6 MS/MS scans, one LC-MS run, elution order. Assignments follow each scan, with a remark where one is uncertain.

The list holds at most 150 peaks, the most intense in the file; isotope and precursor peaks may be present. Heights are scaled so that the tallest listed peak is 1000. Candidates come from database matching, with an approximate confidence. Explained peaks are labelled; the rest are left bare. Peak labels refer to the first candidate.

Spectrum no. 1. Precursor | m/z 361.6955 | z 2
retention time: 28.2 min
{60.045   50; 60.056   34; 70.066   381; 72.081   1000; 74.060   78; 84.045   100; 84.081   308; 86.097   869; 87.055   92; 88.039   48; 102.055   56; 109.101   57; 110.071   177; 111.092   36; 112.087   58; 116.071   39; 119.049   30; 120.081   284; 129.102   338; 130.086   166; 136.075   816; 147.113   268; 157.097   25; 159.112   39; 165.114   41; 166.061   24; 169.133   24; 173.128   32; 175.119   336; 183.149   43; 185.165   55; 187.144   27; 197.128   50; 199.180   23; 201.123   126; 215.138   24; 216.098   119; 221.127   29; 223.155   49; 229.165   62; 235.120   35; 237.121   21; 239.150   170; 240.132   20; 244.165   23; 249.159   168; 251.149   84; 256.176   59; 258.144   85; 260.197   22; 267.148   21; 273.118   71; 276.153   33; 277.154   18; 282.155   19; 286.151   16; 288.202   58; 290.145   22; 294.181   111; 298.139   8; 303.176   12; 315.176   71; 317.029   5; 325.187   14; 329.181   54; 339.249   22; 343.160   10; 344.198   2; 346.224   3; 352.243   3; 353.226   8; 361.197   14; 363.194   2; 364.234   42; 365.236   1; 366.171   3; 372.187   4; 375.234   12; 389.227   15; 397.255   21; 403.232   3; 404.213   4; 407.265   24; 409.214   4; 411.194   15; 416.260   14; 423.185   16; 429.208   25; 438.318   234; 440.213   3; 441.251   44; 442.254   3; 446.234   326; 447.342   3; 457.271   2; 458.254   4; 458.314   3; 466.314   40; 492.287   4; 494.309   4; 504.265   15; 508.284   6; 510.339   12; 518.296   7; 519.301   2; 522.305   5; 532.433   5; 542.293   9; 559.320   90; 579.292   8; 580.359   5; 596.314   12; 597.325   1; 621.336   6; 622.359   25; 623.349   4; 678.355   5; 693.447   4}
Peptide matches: unidentified

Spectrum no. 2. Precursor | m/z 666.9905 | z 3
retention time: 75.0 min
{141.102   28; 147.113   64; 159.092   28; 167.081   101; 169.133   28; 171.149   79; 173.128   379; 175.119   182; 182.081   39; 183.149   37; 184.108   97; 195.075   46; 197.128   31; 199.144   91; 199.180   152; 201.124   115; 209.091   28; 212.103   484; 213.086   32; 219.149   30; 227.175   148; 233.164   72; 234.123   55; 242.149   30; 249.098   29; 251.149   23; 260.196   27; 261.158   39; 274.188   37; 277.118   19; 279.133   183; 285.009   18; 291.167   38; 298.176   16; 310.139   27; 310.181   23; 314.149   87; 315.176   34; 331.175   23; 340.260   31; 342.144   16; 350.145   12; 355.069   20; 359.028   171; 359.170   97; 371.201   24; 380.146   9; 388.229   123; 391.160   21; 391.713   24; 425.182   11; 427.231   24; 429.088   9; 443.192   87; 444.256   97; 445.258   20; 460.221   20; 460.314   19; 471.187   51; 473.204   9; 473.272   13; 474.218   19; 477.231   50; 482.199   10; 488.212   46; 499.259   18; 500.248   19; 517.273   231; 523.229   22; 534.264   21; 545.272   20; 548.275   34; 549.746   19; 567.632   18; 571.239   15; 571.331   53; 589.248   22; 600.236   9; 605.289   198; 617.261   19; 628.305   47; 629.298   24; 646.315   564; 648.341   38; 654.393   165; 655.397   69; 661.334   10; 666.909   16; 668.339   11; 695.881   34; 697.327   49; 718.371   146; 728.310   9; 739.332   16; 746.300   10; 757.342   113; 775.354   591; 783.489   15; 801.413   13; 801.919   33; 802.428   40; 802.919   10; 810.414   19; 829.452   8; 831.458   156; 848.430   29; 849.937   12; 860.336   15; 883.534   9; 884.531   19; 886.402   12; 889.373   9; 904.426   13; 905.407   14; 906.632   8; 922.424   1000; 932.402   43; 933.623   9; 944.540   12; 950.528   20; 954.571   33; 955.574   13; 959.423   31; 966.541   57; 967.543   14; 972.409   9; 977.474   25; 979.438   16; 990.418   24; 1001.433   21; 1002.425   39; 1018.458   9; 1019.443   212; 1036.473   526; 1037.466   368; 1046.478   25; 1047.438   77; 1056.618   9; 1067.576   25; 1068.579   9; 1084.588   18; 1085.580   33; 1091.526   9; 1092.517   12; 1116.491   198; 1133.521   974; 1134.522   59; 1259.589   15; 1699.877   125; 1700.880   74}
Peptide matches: no peptide assigned
Some peaks fit a peptide that may have been co-isolated: SLPNFEEENVR [z=2] - y1 175.119, b2 201.124, y2 274.188, b3 298.176, y3 388.229, y4 517.273, y5 646.315, y6 775.354, y7 922.424, y8 1036.473, y9 1133.521

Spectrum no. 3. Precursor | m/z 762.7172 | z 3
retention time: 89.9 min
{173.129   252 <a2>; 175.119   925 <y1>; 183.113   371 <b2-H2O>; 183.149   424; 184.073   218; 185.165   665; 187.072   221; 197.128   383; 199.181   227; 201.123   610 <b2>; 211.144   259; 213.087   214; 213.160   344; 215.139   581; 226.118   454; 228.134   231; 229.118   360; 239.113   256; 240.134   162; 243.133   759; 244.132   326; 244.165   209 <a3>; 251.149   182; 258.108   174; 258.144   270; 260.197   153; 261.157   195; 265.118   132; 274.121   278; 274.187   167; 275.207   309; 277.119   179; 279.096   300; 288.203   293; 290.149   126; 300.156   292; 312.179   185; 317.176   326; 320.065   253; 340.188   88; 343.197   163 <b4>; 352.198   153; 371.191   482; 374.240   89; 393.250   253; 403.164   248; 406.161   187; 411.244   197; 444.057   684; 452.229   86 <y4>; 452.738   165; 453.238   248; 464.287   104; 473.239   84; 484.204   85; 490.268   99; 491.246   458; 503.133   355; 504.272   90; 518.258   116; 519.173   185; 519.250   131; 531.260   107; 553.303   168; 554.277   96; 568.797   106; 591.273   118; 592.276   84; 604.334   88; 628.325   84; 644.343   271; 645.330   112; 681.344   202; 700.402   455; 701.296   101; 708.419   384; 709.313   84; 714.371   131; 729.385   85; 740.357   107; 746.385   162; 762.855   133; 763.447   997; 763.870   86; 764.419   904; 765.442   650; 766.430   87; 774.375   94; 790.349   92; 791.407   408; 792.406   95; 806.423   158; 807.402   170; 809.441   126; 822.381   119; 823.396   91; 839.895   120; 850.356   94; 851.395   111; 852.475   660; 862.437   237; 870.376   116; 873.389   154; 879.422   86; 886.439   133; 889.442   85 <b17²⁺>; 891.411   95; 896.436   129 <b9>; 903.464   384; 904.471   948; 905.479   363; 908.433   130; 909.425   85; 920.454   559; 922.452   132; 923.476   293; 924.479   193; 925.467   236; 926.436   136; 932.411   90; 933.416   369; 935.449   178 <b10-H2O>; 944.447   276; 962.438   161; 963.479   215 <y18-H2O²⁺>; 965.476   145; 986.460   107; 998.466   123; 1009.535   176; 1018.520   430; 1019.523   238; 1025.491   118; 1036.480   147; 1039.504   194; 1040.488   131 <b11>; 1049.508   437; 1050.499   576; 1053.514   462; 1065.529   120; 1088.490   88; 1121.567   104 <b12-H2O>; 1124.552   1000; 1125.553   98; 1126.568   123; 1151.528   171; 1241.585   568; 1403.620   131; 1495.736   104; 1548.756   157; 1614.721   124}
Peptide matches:
  SLAAGSVYFGSVDRPRNGYGGR, probability 50%

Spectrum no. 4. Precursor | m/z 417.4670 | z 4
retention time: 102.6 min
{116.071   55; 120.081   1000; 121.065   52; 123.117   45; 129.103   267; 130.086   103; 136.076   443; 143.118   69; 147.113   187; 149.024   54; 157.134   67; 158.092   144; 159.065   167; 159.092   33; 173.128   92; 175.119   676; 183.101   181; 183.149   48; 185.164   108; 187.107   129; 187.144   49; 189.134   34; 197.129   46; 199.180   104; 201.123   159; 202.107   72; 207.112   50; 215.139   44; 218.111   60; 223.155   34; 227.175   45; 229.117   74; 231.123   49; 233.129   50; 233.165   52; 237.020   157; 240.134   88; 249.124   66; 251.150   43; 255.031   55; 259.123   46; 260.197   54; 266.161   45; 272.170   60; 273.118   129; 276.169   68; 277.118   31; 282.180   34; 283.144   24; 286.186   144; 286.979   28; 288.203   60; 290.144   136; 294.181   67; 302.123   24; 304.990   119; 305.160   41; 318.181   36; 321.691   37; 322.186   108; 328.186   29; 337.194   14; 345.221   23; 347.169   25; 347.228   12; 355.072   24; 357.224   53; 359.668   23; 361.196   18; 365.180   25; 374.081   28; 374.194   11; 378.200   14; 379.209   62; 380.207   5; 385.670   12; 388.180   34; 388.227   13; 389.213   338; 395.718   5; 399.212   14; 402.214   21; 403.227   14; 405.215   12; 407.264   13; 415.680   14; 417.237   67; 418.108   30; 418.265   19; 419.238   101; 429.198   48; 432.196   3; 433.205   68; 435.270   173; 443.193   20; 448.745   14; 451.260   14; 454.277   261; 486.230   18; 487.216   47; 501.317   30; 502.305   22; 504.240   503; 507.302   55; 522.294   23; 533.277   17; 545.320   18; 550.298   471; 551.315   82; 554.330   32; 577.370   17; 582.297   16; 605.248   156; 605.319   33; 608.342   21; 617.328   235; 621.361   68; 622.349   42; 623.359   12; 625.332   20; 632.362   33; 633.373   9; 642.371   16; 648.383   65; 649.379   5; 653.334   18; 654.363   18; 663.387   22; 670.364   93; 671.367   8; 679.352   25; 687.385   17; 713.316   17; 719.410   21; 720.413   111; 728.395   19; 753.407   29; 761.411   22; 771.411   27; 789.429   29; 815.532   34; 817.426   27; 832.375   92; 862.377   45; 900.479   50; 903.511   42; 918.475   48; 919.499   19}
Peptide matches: unknown

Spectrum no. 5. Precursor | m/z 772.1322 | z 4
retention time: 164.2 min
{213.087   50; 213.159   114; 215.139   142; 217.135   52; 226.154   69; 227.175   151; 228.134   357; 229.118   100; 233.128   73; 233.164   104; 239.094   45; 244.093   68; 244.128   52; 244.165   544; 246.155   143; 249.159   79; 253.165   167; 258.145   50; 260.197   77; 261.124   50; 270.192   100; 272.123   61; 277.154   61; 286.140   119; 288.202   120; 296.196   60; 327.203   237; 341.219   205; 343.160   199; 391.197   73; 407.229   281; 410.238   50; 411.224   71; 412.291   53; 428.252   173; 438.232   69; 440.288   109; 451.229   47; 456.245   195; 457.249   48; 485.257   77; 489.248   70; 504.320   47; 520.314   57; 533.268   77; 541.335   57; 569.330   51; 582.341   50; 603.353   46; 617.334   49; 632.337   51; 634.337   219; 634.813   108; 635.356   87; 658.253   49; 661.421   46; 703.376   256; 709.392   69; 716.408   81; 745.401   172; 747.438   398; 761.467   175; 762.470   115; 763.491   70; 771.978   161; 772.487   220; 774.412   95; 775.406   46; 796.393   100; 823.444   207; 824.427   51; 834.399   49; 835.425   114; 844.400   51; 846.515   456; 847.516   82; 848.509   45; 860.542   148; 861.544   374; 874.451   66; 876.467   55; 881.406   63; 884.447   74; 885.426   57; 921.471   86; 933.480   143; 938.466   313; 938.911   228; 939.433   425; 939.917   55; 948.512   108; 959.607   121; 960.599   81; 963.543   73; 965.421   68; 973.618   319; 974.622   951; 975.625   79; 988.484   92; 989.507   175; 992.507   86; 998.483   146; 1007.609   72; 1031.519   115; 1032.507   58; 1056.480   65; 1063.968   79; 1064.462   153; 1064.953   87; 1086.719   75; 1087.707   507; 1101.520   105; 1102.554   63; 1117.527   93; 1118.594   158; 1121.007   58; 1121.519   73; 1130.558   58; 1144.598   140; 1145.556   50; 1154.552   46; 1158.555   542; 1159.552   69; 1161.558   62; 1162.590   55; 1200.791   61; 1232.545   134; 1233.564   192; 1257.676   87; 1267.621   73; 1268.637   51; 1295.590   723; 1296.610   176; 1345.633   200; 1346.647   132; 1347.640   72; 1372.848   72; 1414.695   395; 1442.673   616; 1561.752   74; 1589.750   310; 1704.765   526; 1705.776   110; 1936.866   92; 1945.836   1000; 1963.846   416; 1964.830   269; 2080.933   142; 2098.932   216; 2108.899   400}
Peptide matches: unknown
Some peaks fit a peptide that may have been co-isolated: GLGDLILVTRPFLK [z=2] - b3 228.134, y2 260.197, b4 343.160, b5 456.245, y4 504.320, b6 569.330, y6 761.467, y8 973.618

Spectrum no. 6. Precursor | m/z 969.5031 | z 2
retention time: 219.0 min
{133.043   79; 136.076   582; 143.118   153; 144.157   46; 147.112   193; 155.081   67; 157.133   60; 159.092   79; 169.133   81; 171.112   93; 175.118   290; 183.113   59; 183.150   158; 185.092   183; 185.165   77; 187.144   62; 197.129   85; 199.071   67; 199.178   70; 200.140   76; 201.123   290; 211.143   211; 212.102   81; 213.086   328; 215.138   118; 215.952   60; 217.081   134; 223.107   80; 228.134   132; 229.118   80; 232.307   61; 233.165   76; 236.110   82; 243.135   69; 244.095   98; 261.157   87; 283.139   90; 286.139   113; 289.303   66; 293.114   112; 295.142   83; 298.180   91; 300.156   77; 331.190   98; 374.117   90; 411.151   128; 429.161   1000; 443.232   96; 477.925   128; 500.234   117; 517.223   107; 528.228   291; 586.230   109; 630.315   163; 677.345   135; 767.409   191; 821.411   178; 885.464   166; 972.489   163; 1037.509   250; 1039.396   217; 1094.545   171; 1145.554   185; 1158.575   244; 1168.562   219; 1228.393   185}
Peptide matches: no reliable match

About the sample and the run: Origin (species): Schistosoma mansoni. Sample details: material: male head; time: adult, 45 days after mouse infection; sex: male. The protease used was trypsin.